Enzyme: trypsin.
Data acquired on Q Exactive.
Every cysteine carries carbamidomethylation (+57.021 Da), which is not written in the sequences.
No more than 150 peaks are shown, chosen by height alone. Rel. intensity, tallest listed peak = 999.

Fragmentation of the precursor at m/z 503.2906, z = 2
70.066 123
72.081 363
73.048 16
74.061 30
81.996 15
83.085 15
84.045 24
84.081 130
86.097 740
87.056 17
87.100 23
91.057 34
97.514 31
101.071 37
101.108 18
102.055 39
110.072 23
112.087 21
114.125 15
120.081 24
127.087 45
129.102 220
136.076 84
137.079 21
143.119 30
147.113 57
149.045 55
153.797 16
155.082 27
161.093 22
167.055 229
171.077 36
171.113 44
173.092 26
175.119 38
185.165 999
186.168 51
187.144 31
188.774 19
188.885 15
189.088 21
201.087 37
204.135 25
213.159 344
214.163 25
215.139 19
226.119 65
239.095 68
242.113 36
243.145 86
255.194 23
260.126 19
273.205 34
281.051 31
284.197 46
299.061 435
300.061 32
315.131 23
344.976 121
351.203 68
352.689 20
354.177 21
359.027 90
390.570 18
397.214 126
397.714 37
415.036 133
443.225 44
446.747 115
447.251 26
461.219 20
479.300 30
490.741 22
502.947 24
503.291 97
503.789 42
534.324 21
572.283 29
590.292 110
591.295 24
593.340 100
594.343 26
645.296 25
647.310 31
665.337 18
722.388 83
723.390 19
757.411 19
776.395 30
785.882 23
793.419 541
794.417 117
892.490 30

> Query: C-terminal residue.
K, lysine.

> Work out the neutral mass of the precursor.
It is 1004.567 Da, since (m/z − 1.00728) × 2 gives that value.

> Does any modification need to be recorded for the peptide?
No modifications to list.

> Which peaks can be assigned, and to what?
147.113 y1+ +K
204.135 y2+ +G
351.203 y3+ +F
479.300 y4+ +K
593.340 y5+ +N
722.388 y6+ +E
793.419 y7+ +A
397.214 y7++
892.490 y8+ +V
446.747 y8++
213.159 b2+ +LV
284.197 b3+ +A
129.102 y1-H2O+
352.689 y6-H2O++
776.395 y7-NH3+
185.165 a2+
503.291 p++
143.119 int VA-CO
171.113 int VA
173.092 int AE-CO
201.087 int AE
243.145 int NK
315.131 int AEN
443.225 int AENK
72.081 imm V
84.045 imm E-H2O
84.081 imm K-NH3
86.097 imm L/I
87.056 imm N
101.108 imm K
102.055 imm E
120.081 imm F
87.100 imm L/I iso1
186.168 a2+ iso1
214.163 b2+ iso1
397.714 y7++ iso1
447.251 y8++ iso1
503.789 p++ iso1
594.343 y5+ iso1
723.390 y6+ iso1
794.417 y7+ iso1

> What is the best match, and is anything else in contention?
LVAENKFGK
Confidence: firm

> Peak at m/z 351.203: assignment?
The ion observed at m/z 351.203 is y3+. It represents the last 3 residues (FGK), charge 1+.